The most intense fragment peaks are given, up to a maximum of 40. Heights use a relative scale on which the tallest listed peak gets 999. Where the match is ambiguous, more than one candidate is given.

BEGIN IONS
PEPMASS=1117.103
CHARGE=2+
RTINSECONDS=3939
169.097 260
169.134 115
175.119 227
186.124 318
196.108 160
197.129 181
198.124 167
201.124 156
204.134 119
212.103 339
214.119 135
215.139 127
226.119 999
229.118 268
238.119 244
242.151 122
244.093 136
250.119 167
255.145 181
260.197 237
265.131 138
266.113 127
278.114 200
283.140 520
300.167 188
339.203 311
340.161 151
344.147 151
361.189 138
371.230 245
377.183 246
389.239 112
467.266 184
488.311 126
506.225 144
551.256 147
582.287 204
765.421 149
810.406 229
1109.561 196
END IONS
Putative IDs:
  K(+57.02)NPQLQDLDIFVNYVEIK: long shot, 35%
  (+57.02)-KNPQLQDLDIFVNYVEIK: long shot, 5%
Localization is not certain.
Labelled peaks for the first candidate: 260.197: y2 | 389.239: y3 | 488.311: y4 | 765.421: y6 | 300.167: b2 | 1109.561: b9 | 371.230: y3-H2O | 283.140: b2-NH3 | 339.203: int. PQL | 340.161: int. NPQ | 344.147: int. DLD | 361.189: int. FVN | 377.183: int. VNY | 506.225: int. NYVE | 582.287: int. PQLQD

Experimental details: Digestion enzyme: trypsin. MS/MS fragmentation: HCD.